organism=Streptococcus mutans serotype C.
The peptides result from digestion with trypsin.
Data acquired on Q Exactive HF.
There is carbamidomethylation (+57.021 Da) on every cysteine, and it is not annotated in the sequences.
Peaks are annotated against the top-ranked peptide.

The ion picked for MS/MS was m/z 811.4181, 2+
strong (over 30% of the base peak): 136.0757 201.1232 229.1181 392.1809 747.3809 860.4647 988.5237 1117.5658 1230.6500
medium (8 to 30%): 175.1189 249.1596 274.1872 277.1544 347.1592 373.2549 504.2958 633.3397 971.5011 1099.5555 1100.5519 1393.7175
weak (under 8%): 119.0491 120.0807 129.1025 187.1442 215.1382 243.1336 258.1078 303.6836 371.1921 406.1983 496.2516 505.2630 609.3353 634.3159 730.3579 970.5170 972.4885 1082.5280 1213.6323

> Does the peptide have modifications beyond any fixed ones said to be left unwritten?
Modifications to report: none.

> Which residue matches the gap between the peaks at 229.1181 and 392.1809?
Delta = 163.0628; match: tyrosine (Y) (residue mass 163.0633).

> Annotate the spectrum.
136.0757 imm Y, 175.1189 y1, 201.1232 a2, 215.1382 internal LE-CO, 229.1181 b2, 243.1336 internal LE, 249.1596 internal LY-CO, 258.1078 internal EQ, 274.1872 y2, 277.1544 internal LY, 371.1921 internal LEQ, 373.2549 y3, 392.1809 b3, 406.1983 internal YLE, 504.2958 y4, 505.2630 b4, 633.3397 y5, 730.3579 y6-NH3, 747.3809 y6, 860.4647 y7, 970.5170 y8-H2O, 988.5237 y8, 1099.5555 y9-H2O, 1100.5519 y9-H2O M+1, 1117.5658 y9, 1213.6323 y10-NH3, 1230.6500 y10, 1393.7175 y11

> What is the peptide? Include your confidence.
DLYLEQLNEMVVR (secure, 99%)